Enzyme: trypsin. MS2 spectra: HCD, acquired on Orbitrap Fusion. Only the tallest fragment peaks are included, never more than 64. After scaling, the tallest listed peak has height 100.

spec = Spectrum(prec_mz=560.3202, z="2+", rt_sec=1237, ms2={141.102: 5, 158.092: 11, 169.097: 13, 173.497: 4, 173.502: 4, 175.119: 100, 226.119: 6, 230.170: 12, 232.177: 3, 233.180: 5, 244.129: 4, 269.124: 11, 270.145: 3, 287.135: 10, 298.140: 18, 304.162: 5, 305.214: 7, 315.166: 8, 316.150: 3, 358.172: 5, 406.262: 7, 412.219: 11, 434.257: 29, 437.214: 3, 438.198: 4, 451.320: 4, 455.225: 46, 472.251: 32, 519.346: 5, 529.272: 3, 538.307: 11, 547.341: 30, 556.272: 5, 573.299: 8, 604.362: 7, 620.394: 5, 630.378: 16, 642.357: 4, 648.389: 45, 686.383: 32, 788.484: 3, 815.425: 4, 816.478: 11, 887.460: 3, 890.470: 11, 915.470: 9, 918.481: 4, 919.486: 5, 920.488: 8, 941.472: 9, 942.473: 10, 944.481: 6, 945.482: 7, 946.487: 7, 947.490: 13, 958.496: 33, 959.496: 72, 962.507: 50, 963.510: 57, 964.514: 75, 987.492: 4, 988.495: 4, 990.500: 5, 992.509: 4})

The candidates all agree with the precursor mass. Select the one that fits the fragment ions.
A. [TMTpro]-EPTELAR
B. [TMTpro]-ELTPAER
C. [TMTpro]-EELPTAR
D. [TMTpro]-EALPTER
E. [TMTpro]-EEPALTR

Option B.

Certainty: 0.95
Fragment matches: 175.119 = y1+; 455.225 = y4-NH3+; 648.389 = b3+; 472.251 = y4+; 686.383 = y6+; 547.341 = b2+; 434.257 = b1+; 298.140 = internal PAE; 630.378 = b3-H2O+; 169.097 = internal PA; 816.478 = b5+; 158.092 = y1-NH3+; 287.135 = y2-NH3+; 573.299 = y5+; 305.214 = cleaved tag; 406.262 = a1+; 304.162 = y2+; 141.102 = internal PA-CO; 620.394 = a3+; 556.272 = y5-NH3+; 358.172 = y3-NH3+; 519.346 = a2+; 270.145 = internal TPA; 788.484 = a5+